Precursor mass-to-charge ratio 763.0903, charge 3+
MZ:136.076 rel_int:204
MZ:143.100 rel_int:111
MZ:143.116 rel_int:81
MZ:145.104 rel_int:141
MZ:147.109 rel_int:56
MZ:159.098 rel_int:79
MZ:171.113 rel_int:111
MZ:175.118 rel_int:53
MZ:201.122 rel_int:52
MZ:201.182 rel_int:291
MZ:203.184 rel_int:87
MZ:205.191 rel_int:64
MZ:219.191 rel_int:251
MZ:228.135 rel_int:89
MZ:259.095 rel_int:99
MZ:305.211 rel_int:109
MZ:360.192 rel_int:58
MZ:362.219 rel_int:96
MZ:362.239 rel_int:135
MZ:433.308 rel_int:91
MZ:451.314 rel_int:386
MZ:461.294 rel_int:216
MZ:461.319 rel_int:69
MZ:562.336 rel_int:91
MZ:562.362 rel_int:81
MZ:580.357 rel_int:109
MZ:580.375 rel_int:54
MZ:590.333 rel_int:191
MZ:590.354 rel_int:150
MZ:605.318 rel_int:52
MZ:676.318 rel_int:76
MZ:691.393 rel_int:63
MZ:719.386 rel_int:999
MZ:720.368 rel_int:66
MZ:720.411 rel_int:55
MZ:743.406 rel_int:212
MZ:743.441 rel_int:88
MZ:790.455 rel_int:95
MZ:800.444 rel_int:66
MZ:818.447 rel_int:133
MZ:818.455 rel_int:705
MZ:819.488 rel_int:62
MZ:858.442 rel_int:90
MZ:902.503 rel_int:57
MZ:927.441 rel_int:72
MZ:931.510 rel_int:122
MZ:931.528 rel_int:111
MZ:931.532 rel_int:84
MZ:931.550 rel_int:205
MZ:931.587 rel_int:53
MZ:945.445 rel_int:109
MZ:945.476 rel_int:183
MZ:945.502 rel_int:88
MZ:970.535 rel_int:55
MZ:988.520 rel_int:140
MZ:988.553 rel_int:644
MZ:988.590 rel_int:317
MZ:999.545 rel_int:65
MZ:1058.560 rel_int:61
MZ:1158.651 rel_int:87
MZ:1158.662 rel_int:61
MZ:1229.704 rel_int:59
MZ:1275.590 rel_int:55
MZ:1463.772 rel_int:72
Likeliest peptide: (itraq8)-GVEEVLGLGALSDYEK(itraq8) [almost certain]
Chemical formula: C88[13C]14H167N23[15N]2O33 | Mass error: -3.4 ppm | Bond coverage: 14 of 15 | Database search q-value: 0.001 | Precursor neutral mass: 2286.249 Da | Peptide ends: one end was not made by the enzyme | Stretches of unproven order: L8-G9
Peak labels:
b4	719.386
b5	818.455
b7	988.553
y1	451.314
b2	461.294
y3	743.406
imm. Y	136.076
y5	945.476
b3	590.354
b1	362.239
LG internal	171.113
y2	580.357
whole tag	305.211
a5	790.455
a2	433.308
a3	562.336
y4	858.442
GLG internal	228.135
b6	931.532
LG-CO internal	143.116
b5-H2O	800.444
a4	691.393
b9	1158.662
y6	1058.560
b10	1229.704
b7-H2O	970.535
LS internal	201.122

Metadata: The sample derives from Arachis hypogaea. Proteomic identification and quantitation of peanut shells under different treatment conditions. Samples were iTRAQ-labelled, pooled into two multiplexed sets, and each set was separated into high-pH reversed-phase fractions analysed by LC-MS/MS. The sample: run type: fraction series; material: shell; extract: high-pH reversed-phase peptide fraction; itraq channels: mixed treatment conditions. Proteolytic enzyme: trypsin. Instrument = TripleTOF 5600.